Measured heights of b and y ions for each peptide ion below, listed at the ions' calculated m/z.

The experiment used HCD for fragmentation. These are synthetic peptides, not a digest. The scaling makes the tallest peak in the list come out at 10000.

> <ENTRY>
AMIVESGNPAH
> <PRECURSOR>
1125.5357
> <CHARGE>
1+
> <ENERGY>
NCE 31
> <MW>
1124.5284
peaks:
m/z=156.0768, RelativeIntensity=4500, assignment=y1; m/z=203.0849, RelativeIntensity=1200, assignment=b2; m/z=227.1139, RelativeIntensity=1000, assignment=y2; m/z=316.1689, RelativeIntensity=2700, assignment=b3; m/z=324.1666, RelativeIntensity=10000, assignment=y3; m/z=415.2374, RelativeIntensity=1200, assignment=b4; m/z=438.2096, RelativeIntensity=1300, assignment=y4; m/z=495.2310, RelativeIntensity=1500, assignment=y5
m/z=544.2800, RelativeIntensity=900, assignment=b5; m/z=582.2631, RelativeIntensity=3000, assignment=y6; m/z=631.3120, RelativeIntensity=300, assignment=b6; m/z=688.3334, RelativeIntensity=300, assignment=b7; m/z=711.3057, RelativeIntensity=1300, assignment=y7; m/z=802.3763, RelativeIntensity=1000, assignment=b8; m/z=810.3741, RelativeIntensity=1000, assignment=y8; m/z=899.4291, RelativeIntensity=400, assignment=b9
m/z=923.4581, RelativeIntensity=300, assignment=y9; m/z=970.4662, RelativeIntensity=400, assignment=b10

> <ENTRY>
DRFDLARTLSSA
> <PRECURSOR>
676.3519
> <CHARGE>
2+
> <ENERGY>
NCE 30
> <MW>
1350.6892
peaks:
m/z=177.0870, RelativeIntensity=600, assignment=y2; m/z=264.1190, RelativeIntensity=500, assignment=y3; m/z=272.1353, RelativeIntensity=700, assignment=b2; m/z=419.2037, RelativeIntensity=300, assignment=b3; m/z=437.7301, RelativeIntensity=400, assignment=b7^2; m/z=534.2307, RelativeIntensity=2500, assignment=b4; m/z=544.7960, RelativeIntensity=400, assignment=b9^2; m/z=588.3120, RelativeIntensity=400, assignment=b10^2
m/z=618.8384, RelativeIntensity=10000, assignment=y11^2; m/z=631.8280, RelativeIntensity=500, assignment=b11^2; m/z=647.3148, RelativeIntensity=400, assignment=b5; m/z=705.3890, RelativeIntensity=400, assignment=y7; m/z=818.4730, RelativeIntensity=2900, assignment=y8; m/z=933.5000, RelativeIntensity=300, assignment=y9; m/z=1080.5684, RelativeIntensity=900, assignment=y10

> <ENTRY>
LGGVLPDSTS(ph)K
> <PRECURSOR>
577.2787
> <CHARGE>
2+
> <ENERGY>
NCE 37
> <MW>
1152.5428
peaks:
m/z=147.1128, RelativeIntensity=8398, assignment=y1; m/z=171.1128, RelativeIntensity=5298, assignment=b2; m/z=228.1343, RelativeIntensity=10000, assignment=b3; m/z=327.2027, RelativeIntensity=2900, assignment=b4; m/z=502.1909, RelativeIntensity=900, assignment=y4; m/z=714.2706, RelativeIntensity=5200, assignment=y6; m/z=739.3985, RelativeIntensity=3799, assignment=b8; m/z=827.3546, RelativeIntensity=1400, assignment=y7

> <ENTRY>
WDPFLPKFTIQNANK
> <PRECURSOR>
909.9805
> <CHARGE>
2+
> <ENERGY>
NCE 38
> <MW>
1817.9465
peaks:
m/z=147.1128, RelativeIntensity=2900, assignment=y1; m/z=261.1557, RelativeIntensity=5898, assignment=y2; m/z=302.1135, RelativeIntensity=5898, assignment=b2; m/z=332.1928, RelativeIntensity=2500, assignment=y3; m/z=399.1663, RelativeIntensity=2700, assignment=b3; m/z=446.2358, RelativeIntensity=2700, assignment=y4; m/z=546.2347, RelativeIntensity=1200, assignment=b4; m/z=574.2944, RelativeIntensity=3701, assignment=y5
m/z=580.8248, RelativeIntensity=1500, assignment=y10^2; m/z=659.3188, RelativeIntensity=1700, assignment=b5; m/z=687.3784, RelativeIntensity=2100, assignment=y6; m/z=744.3877, RelativeIntensity=600, assignment=b12^2; m/z=759.4274, RelativeIntensity=600, assignment=y13^2; m/z=788.4261, RelativeIntensity=2900, assignment=y7; m/z=884.4665, RelativeIntensity=700, assignment=b7; m/z=935.4945, RelativeIntensity=3999, assignment=y8
m/z=1063.5895, RelativeIntensity=1000, assignment=y9; m/z=1160.6422, RelativeIntensity=10000, assignment=y10; m/z=1273.7263, RelativeIntensity=1000, assignment=y11

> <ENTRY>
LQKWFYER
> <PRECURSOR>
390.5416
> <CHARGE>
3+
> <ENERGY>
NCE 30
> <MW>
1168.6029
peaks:
m/z=175.1190, RelativeIntensity=2600, assignment=y1; m/z=234.1161, RelativeIntensity=100, assignment=y3^2; m/z=242.1499, RelativeIntensity=500, assignment=b2; m/z=304.1616, RelativeIntensity=2200, assignment=y2; m/z=464.7374, RelativeIntensity=900, assignment=y6^2; m/z=467.2249, RelativeIntensity=6001, assignment=y3; m/z=556.3242, RelativeIntensity=400, assignment=b4; m/z=614.2933, RelativeIntensity=7300, assignment=y4
m/z=800.3726, RelativeIntensity=10000, assignment=y5; m/z=928.4676, RelativeIntensity=300, assignment=y6

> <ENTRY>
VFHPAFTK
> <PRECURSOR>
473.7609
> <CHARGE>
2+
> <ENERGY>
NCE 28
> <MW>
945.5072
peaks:
m/z=147.1128, RelativeIntensity=2200, assignment=y1; m/z=247.1441, RelativeIntensity=700, assignment=b2; m/z=248.1605, RelativeIntensity=800, assignment=y2; m/z=282.1630, RelativeIntensity=200, assignment=y5^2; m/z=350.6925, RelativeIntensity=6001, assignment=y6^2; m/z=384.2030, RelativeIntensity=4500, assignment=b3; m/z=395.2289, RelativeIntensity=600, assignment=y3; m/z=424.2267, RelativeIntensity=1700, assignment=y7^2
m/z=466.2660, RelativeIntensity=1100, assignment=y4; m/z=552.2929, RelativeIntensity=200, assignment=b5; m/z=563.3188, RelativeIntensity=10000, assignment=y5; m/z=699.3613, RelativeIntensity=500, assignment=b6; m/z=700.3777, RelativeIntensity=3501, assignment=y6; m/z=800.4090, RelativeIntensity=300, assignment=b7; m/z=847.4461, RelativeIntensity=800, assignment=y7

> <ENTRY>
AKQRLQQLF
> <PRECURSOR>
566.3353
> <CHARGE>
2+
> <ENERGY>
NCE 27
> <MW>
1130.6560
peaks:
m/z=166.0863, RelativeIntensity=1000, assignment=y1; m/z=200.1394, RelativeIntensity=800, assignment=b2; m/z=279.1703, RelativeIntensity=1200, assignment=y2; m/z=328.1979, RelativeIntensity=200, assignment=b3; m/z=363.2245, RelativeIntensity=300, assignment=b6^2; m/z=407.2289, RelativeIntensity=500, assignment=y3; m/z=427.2538, RelativeIntensity=3501, assignment=b7^2; m/z=466.7693, RelativeIntensity=400, assignment=y7^2
m/z=483.7958, RelativeIntensity=10000, assignment=b8^2; m/z=484.2990, RelativeIntensity=4399, assignment=b4; m/z=530.8167, RelativeIntensity=600, assignment=y8^2; m/z=535.2875, RelativeIntensity=100, assignment=y4; m/z=597.3831, RelativeIntensity=600, assignment=b5; m/z=725.4417, RelativeIntensity=1700, assignment=b6; m/z=804.4727, RelativeIntensity=500, assignment=y6; m/z=853.5002, RelativeIntensity=1500, assignment=b7
m/z=932.5312, RelativeIntensity=2000, assignment=y7; m/z=966.5844, RelativeIntensity=400, assignment=b8

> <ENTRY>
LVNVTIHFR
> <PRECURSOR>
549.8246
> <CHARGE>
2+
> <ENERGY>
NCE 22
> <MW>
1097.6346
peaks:
m/z=175.1190, RelativeIntensity=400, assignment=y1; m/z=213.1598, RelativeIntensity=3899, assignment=b2; m/z=322.1874, RelativeIntensity=1100, assignment=y2; m/z=327.2027, RelativeIntensity=3401, assignment=b3; m/z=337.1927, RelativeIntensity=200, assignment=y5^2; m/z=386.7269, RelativeIntensity=100, assignment=y6^2; m/z=426.2711, RelativeIntensity=1700, assignment=b4; m/z=443.7483, RelativeIntensity=10000, assignment=y7^2
m/z=459.2463, RelativeIntensity=2300, assignment=y3; m/z=493.2825, RelativeIntensity=2800, assignment=y8^2; m/z=527.3188, RelativeIntensity=800, assignment=b5; m/z=572.3303, RelativeIntensity=2100, assignment=y4; m/z=640.4028, RelativeIntensity=200, assignment=b6; m/z=673.3780, RelativeIntensity=6499, assignment=y5; m/z=772.4464, RelativeIntensity=2100, assignment=y6; m/z=777.4617, RelativeIntensity=500, assignment=b7
m/z=886.4894, RelativeIntensity=8301, assignment=y7; m/z=924.5302, RelativeIntensity=300, assignment=b8; m/z=985.5578, RelativeIntensity=200, assignment=y8

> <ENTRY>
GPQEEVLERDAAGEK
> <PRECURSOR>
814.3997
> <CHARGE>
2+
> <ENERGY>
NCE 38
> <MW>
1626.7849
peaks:
m/z=147.1128, RelativeIntensity=6201, assignment=y1; m/z=155.0815, RelativeIntensity=6299, assignment=b2; m/z=276.1554, RelativeIntensity=1400, assignment=y2; m/z=283.1401, RelativeIntensity=4199, assignment=b3; m/z=333.1768, RelativeIntensity=5298, assignment=y3; m/z=404.2140, RelativeIntensity=2400, assignment=y4; m/z=412.1827, RelativeIntensity=2500, assignment=b4; m/z=475.2511, RelativeIntensity=3101, assignment=y5
m/z=541.2253, RelativeIntensity=1600, assignment=b5; m/z=590.2780, RelativeIntensity=1600, assignment=y6; m/z=673.3333, RelativeIntensity=800, assignment=y12^2; m/z=746.3792, RelativeIntensity=3701, assignment=y7; m/z=875.4218, RelativeIntensity=4800, assignment=y8; m/z=988.5058, RelativeIntensity=8198, assignment=y9; m/z=1087.5742, RelativeIntensity=10000, assignment=y10; m/z=1153.5483, RelativeIntensity=2600, assignment=b10
m/z=1216.6168, RelativeIntensity=7598, assignment=y11; m/z=1295.6227, RelativeIntensity=1200, assignment=b12; m/z=1345.6594, RelativeIntensity=9302, assignment=y12; m/z=1352.6440, RelativeIntensity=1700, assignment=b13; m/z=1473.7180, RelativeIntensity=3301, assignment=y13; m/z=1481.6866, RelativeIntensity=1100, assignment=b14

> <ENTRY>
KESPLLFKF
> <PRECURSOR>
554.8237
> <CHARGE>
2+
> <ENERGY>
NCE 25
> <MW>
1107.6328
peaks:
m/z=166.0863, RelativeIntensity=300, assignment=y1; m/z=258.1448, RelativeIntensity=100, assignment=b2; m/z=294.1812, RelativeIntensity=800, assignment=y2; m/z=345.1768, RelativeIntensity=300, assignment=b3; m/z=441.2496, RelativeIntensity=400, assignment=y3; m/z=472.2842, RelativeIntensity=100, assignment=b8^2; m/z=554.3337, RelativeIntensity=200, assignment=y4; m/z=555.3137, RelativeIntensity=10000, assignment=b5
m/z=668.3978, RelativeIntensity=1000, assignment=b6; m/z=764.4705, RelativeIntensity=300, assignment=y6; m/z=815.4662, RelativeIntensity=2100, assignment=b7; m/z=851.5026, RelativeIntensity=800, assignment=y7; m/z=943.5612, RelativeIntensity=300, assignment=b8; m/z=980.5452, RelativeIntensity=800, assignment=y8